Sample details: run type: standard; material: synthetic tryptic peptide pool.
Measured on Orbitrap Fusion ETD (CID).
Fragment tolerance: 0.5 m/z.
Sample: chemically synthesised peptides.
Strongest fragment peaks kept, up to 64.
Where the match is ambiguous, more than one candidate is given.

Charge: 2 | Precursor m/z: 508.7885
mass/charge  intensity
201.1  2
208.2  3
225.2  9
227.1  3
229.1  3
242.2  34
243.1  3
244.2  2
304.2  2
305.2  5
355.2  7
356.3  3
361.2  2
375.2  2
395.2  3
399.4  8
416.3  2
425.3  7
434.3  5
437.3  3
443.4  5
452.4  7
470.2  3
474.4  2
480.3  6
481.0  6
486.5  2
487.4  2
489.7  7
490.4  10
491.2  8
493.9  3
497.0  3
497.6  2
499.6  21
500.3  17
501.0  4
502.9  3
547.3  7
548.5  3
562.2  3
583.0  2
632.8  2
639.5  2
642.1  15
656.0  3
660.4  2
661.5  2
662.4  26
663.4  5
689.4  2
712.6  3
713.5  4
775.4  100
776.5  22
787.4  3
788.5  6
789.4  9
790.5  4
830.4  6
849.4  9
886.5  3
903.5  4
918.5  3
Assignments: y(3) +TGK = 305.2; y(4) +E = 434.3; y(5) +L = 547.3; y(6) +D = 662.4; y(7) +I = 775.4; y(8) +Q = 903.5; b(2) +IQ = 242.2; b(3) +I = 355.2; b(4) +D = 470.2; y(4)-H2O = 416.3; y(8)-NH3 = 886.5; b(2)-NH3 = 225.2; prec-H2O++ = 499.6; y(5) iso1 = 548.5; y(6) iso1 = 663.4; y(7) iso1 = 776.5
Candidates:
- IQIDLETGK [very strong]
Modifications: none | Molecular formula: C44H77N11O16 | Monoisotopic mass: 1015.5550 Da | Precursor mass error: +7.3 ppm | Cleavages seen: 6 of 8 | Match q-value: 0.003 | Specificity: one end was not made by the enzyme | Order not fixed by the main ion series: T7-K9